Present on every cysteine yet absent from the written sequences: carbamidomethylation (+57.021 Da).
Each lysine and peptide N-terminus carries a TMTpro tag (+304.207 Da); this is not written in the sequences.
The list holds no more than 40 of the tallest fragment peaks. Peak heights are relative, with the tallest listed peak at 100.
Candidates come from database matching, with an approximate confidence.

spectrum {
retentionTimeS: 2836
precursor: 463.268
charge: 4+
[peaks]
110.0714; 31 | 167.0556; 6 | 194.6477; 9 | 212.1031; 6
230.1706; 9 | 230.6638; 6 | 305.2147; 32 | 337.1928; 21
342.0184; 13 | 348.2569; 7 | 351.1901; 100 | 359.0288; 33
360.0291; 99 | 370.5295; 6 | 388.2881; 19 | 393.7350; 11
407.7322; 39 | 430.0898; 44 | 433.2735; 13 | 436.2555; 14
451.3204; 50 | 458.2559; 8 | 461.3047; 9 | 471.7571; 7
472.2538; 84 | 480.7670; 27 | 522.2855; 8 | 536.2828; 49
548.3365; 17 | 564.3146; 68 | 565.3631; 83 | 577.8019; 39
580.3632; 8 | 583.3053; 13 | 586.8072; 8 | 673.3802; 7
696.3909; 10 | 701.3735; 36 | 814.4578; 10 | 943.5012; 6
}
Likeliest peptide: MQHLEQTLNK (prob. 99%)
Chemical formula: C68[13C]14H138N18[15N]4O23S | Observed mass: 1849.043 Da | Order taken from the database: none
Annotated peaks:
mz,ion
110.07,imm H
305.21,tag ion
351.19,b3++
407.73,b4++
436.26,b1
451.32,y1
472.25,b5++
536.28,b6++
548.34,y2-NH3
564.31,b2
565.36,y2
577.80,b7-H2O++
586.81,b7++
673.38,a3
701.37,b3
814.46,b4
943.50,b5

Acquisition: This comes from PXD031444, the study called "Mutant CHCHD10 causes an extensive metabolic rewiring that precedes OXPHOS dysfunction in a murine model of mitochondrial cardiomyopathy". Species sampled: Mus musculus. Sample details: material: heart. Enzymatic digestion was performed using trypsin. Mass spectrometer: Orbitrap Fusion Lumos. Fragmentation method: HCD.